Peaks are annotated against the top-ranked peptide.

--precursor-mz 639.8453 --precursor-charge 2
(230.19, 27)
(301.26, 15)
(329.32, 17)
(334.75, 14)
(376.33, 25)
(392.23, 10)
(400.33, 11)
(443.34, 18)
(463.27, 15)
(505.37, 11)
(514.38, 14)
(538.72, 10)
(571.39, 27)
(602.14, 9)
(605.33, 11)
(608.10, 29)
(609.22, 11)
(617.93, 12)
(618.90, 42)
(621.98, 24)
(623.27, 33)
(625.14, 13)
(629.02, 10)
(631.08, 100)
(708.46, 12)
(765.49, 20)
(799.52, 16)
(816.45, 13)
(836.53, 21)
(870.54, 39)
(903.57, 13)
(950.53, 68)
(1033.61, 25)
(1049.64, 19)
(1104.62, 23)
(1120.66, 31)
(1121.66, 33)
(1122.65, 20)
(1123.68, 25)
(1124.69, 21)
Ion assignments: y6 708.46 | y7 +G 765.49 | y8 +A 836.53 | y9 +N 950.53 | b1 +[+229.1629]-V 329.32 | b2 +N 443.34 | b3 +A 514.38 | b4 +G 571.39 | b6 +PM 799.52 | b7 +A 870.54 | b8 +Y 1033.61 | b9 +A 1104.62 | y3-NH3 392.23 | y4-NH3 463.27 | a1 301.26 | precursor-H2O 2+ 631.08
Ranked matches:
  [+229.1629]-VNAGPMAYAR [secure]
Mods: a TMT 6/10/11-plex tag on the N-terminus; Molecular formula: C53[13C]4H92N15[15N]O15S; Monoisotopic mass: 1277.6753 Da; Share of listed intensity explained: 48%; Backbone bonds with an ion: 8 of 9; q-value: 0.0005; Organism: Homo sapiens

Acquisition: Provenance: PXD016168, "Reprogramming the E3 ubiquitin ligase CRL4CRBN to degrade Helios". Species: Homo sapiens. The sample: run type: fraction series; strain: Jurkat; material: cells; health: T-cell acute lymphoblastic leukemia cell line; time: 4 hours; tmt channels: vehicle (DMSO) x3, ALV1 1 µM, ALV2 1 µM; fraction: 14. Proteins were cut into peptides with trypsin. Instrument and fragmentation method: Orbitrap Fusion Lumos, CID. Fragments were measured at unit resolution, so match them within 0.5 m/z.